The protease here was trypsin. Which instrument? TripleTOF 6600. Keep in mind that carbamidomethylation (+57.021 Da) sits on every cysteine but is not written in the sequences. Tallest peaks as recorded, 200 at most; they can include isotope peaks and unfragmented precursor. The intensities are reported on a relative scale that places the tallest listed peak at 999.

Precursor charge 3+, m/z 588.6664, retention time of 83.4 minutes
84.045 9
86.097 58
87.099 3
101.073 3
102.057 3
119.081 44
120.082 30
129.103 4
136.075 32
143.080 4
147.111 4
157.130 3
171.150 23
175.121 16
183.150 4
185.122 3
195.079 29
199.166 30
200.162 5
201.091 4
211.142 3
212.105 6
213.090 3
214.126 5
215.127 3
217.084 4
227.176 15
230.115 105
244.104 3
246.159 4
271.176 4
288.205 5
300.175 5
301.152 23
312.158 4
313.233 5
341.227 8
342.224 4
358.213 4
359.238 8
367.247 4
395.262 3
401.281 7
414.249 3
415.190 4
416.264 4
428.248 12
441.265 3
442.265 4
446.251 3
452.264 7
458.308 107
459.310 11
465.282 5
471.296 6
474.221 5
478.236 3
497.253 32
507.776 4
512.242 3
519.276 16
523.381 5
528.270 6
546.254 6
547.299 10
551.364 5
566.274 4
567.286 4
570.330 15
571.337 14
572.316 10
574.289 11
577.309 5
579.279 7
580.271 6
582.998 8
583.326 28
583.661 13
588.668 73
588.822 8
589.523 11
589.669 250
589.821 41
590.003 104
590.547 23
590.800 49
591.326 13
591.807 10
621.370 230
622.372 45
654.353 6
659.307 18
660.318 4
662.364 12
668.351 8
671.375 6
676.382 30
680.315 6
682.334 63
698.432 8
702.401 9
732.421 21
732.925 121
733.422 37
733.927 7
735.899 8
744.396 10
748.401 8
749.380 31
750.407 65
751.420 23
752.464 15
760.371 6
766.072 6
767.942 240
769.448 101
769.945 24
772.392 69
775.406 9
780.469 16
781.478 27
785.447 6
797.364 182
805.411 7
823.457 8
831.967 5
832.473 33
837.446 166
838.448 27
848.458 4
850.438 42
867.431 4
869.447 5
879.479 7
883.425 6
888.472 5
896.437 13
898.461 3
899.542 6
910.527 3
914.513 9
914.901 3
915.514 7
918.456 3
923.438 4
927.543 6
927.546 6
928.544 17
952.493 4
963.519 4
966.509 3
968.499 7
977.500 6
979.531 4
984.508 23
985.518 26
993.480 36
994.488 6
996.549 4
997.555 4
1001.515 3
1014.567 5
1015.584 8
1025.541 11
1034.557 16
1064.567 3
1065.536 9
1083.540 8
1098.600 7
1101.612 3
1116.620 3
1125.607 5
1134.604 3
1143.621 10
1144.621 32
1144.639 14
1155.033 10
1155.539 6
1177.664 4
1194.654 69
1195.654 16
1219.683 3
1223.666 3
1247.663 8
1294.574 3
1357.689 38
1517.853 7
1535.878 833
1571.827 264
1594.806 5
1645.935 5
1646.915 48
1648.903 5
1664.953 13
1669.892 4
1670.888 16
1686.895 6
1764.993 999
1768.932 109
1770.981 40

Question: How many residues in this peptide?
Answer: 15 residues long.

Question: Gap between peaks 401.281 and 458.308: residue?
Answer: A gap of 57.027 fits glycine (G), residue mass 57.021.

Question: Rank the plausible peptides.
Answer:
1. TQALRPIFSEYGLIR (confidence 99%)

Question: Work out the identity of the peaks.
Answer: 84.05: E-H2O immonium | 86.10: L/I immonium | 120.08: F immonium | 136.08: Y immonium | 175.12: y1 | 212.11: b2-H2O | 213.09: b2-NH3 | 230.12: b2 | 271.18: y2-NH3 | 288.21: y2 | 301.15: b3 | 341.23: internal ALR | 358.21: internal PIF | 367.25: internal LRP | 401.28: y3 | 458.31: y4 | 459.31: y4 isotope | 570.33: b5 | 572.32: b10++ | 574.29: internal PIFSE | 583.00: prec-NH3+++ | 588.67: prec+++ | 621.37: y5 | 622.37: y5 isotope | 732.42: y12++ | 750.41: y6 | 767.94: y13++ | 780.47: b7 | 823.46: y14-NH3++ | 831.97: y14++ | 837.45: y7 | 838.45: y7 isotope | 899.54: a8 | 910.53: b8-NH3 | 927.54: b8 | 966.51: y8-H2O | 984.51: y8 | 985.52: y8 isotope | 996.55: b9-H2O | 997.56: b9-NH3 | 1014.57: b9 | 1125.61: b10-H2O | 1143.62: b10 | 1194.65: y10 | 1195.65: y10 isotope | 1517.85: y13-NH3 | 1571.83: b14-H2O | 1645.94: y14-NH3

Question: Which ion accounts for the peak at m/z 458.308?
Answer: The peak at m/z 458.308 is assigned to y4, which represents the last 4 residues (GLIR), charge 1+.

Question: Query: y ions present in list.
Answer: y1, y2, y3, y4, y5, y6, y7, y8, y10, y12, y13 and y14.